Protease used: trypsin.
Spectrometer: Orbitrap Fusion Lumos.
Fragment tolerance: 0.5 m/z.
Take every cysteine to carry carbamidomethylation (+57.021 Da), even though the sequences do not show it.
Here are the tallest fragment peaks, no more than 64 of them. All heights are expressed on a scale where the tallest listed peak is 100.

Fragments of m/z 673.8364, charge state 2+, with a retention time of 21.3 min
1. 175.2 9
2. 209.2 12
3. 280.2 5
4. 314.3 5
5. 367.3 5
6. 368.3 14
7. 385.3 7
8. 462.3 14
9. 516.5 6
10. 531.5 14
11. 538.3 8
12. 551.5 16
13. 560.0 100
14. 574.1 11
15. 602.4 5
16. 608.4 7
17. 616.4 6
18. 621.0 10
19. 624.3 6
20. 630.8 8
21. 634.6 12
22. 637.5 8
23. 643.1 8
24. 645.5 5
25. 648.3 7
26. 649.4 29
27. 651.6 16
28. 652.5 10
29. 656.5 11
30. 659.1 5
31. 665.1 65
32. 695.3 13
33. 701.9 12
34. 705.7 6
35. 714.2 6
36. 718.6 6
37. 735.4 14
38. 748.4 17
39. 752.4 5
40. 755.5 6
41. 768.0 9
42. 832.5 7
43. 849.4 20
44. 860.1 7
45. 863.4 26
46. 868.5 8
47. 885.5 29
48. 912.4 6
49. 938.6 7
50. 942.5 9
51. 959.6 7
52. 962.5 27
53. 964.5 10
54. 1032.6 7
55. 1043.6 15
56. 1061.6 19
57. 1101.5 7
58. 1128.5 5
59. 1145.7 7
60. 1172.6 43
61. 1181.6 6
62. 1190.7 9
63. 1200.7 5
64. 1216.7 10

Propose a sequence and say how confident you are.
LDRLNSGEGTER (99%)

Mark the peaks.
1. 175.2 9 y1
2. 209.2 12 n/a
3. 280.2 5 n/a
4. 314.3 5 n/a
5. 367.3 5 b3-H2O
6. 368.3 14 b3-NH3
7. 385.3 7 b3
8. 462.3 14 y4
9. 516.5 6 n/a
10. 531.5 14 n/a
11. 538.3 8 n/a
12. 551.5 16 n/a
13. 560.0 100 y10²⁺
14. 574.1 11 n/a
15. 602.4 5 n/a
16. 608.4 7 y11-H2O²⁺
17. 616.4 6 n/a
18. 621.0 10 n/a
19. 624.3 6 n/a
20. 630.8 8 n/a
21. 634.6 12 n/a
22. 637.5 8 n/a
23. 643.1 8 n/a
24. 645.5 5 n/a
25. 648.3 7 y6
26. 649.4 29 n/a
27. 651.6 16 n/a
28. 652.5 10 n/a
29. 656.5 11 n/a
30. 659.1 5 n/a
31. 665.1 65 prec-H2O²⁺
32. 695.3 13 n/a
33. 701.9 12 n/a
34. 705.7 6 n/a
35. 714.2 6 n/a
36. 718.6 6 n/a
37. 735.4 14 y7
38. 748.4 17 n/a
39. 752.4 5 n/a
40. 755.5 6 n/a
41. 768.0 9 n/a
42. 832.5 7 y8-NH3
43. 849.4 20 y8
44. 860.1 7 n/a
45. 863.4 26 n/a
46. 868.5 8 b8-NH3
47. 885.5 29 b8
48. 912.4 6 n/a
49. 938.6 7 n/a
50. 942.5 9 b9
51. 959.6 7 n/a
52. 962.5 27 y9
53. 964.5 10 n/a
54. 1032.6 7 n/a
55. 1043.6 15 b10
56. 1061.6 19 n/a
57. 1101.5 7 y10-NH3
58. 1128.5 5 n/a
59. 1145.7 7 n/a
60. 1172.6 43 b11
61. 1181.6 6 n/a
62. 1190.7 9 n/a
63. 1200.7 5 n/a
64. 1216.7 10 y11-NH3

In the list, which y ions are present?
y1, y4, y6, y7, y8, y9 and y10.

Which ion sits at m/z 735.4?
mz=735.4; ion=y7; description=the last 7 residues (SGEGTER), charge 1+